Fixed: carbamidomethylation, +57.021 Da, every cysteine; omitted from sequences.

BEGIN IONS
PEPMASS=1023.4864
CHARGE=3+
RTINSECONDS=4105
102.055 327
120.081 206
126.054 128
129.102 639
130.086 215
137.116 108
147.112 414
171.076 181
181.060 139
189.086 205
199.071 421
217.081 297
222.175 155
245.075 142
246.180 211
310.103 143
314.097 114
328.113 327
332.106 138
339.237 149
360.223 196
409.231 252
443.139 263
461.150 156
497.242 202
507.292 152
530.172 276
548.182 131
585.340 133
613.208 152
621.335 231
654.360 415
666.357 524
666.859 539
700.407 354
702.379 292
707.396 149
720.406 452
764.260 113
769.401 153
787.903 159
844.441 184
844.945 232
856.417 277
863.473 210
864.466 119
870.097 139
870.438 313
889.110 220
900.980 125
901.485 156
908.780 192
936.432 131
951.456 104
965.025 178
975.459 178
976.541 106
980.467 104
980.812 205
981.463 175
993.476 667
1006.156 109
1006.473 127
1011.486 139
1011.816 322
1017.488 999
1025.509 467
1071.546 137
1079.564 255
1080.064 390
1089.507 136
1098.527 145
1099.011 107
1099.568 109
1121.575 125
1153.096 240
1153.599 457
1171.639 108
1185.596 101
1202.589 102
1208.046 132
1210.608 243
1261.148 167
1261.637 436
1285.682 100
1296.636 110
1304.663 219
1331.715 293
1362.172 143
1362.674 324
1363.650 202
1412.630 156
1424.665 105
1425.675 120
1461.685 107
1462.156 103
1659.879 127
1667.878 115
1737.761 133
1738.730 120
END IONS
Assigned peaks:
147.112,y1
246.180,y2
360.223,y3
507.292,y4
654.360,y5
856.417,y7
993.476,y8
497.242,y8^2
1121.575,y9
1331.715,y11
666.357,y11^2
787.903,y13^2
844.441,y14^2
900.980,y15^2
965.025,y16^2
1079.564,y18^2
1153.096,y19^2
1210.608,y20^2
1261.148,y21^2
1304.663,y22^2
1362.172,y23^2
951.456,y24^3
980.467,y25^3
217.081,b2
461.150,b4
548.182,b5
764.260,b7
1737.761,b15
1208.046,b21^2
1461.685,b25^2
129.102,y1-18
130.086,y1-17
975.459,y8-18
199.071,b2-18
328.113,b3-18
443.139,b4-18
530.172,b5-18
102.055,a1
189.086,a2
1017.488,precursor-18^3
245.075,internal ED
314.097,internal SED-18
332.106,internal SED
339.237,internal PLK
120.081,immonium F
666.859,y11^2 isotope
844.945,y14^2 isotope
901.485,y15^2 isotope
1080.064,y18^2 isotope
1153.599,y19^2 isotope
1362.674,y23^2 isotope
Interpretation: ESEDSTDFNDKILNEPLKHSDFFNVK
Chance of being right: 0.99
Also possible: none in contention
PTMs: none
Molecular formula: C135H202N34O48
Error: -1.2 ppm
Share of listed intensity explained: 61%
Cleavages seen: 21 of 25
From protein: Small ribosomal subunit protein uS2m (MRPS2, Q9Y399)
Taxon: Homo sapiens
Observed mass: 3067.437 Da

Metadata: Sample organism: Homo sapiens. Sample conditions: extract: whole proteome; method: triplex SILAC (light/medium/heavy), basic reversed-phase fractionation, Q Exactive; silac mix: light lenalidomide 1 uM, medium lenalidomide 10 uM, heavy DMSO; fraction: 10. Digestion of the proteins employed trypsin. Fragmentation | HCD.